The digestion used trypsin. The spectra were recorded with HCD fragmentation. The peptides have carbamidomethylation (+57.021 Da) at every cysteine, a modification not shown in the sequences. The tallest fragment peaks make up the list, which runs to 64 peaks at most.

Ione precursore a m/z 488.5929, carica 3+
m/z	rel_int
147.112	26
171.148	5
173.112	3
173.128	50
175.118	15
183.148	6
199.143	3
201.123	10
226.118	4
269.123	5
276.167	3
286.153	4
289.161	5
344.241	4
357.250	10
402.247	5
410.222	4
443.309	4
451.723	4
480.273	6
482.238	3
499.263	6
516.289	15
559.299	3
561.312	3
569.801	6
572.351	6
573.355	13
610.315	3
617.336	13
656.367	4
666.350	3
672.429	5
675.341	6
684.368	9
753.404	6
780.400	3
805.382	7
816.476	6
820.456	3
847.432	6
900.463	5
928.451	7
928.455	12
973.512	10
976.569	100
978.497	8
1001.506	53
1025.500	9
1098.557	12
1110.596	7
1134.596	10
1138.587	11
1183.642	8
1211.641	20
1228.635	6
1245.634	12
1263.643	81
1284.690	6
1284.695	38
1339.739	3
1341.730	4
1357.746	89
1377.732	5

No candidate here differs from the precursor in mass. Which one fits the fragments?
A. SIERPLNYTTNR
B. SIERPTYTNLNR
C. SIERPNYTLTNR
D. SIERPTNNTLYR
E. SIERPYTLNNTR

Candidate B, SIERPTYTNLNR.

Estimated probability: 99%
Peak annotations:
175.118 y1+
289.161 y2+
402.247 y3+
516.289 y4+
617.336 y5+
780.400 y6+
978.497 y8+
1134.596 y9+
1263.643 y10+
201.123 b2+
684.368 b6+
847.432 b7+
499.263 y4-NH3+
1245.634 y10-H2O+
666.350 b6-H2O+
173.128 a2+